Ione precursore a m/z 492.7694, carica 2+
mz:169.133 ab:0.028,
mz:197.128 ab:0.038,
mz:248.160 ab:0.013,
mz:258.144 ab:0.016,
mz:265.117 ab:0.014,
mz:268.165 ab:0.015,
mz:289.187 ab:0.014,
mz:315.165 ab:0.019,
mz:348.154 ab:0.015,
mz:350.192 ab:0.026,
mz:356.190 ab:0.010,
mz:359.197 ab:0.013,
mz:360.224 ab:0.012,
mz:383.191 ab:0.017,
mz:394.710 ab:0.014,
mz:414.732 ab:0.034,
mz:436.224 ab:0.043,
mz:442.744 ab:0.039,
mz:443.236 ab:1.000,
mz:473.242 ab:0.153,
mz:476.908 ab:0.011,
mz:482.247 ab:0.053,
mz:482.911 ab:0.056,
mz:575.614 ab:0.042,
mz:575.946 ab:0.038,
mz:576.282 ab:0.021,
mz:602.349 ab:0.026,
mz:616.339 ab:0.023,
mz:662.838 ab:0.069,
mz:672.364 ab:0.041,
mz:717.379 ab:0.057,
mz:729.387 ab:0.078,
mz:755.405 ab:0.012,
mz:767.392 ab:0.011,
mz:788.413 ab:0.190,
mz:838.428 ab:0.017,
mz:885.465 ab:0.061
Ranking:
  VPADQ[+0.9840]LAAAK [moderate, 65%]
  VPADQ[+0.9840]IAAAK [very low, 30%]
Measured neutral mass: 983.524 Da
Peaks accounted for under the best match: 169.133 is a2; 197.128 is b2; 268.165 is b3; 289.187 is y3; 360.224 is y4; 383.191 is b4; 394.710 is y8 2+; 443.236 is y9 2+; 602.349 is y6; 717.379 is y7; 767.392 is b8; 788.413 is y8; 838.428 is b9; 885.465 is y9

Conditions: Proteins were digested with trypsin. MS2 spectra: CID, acquired on LTQ Orbitrap Velos.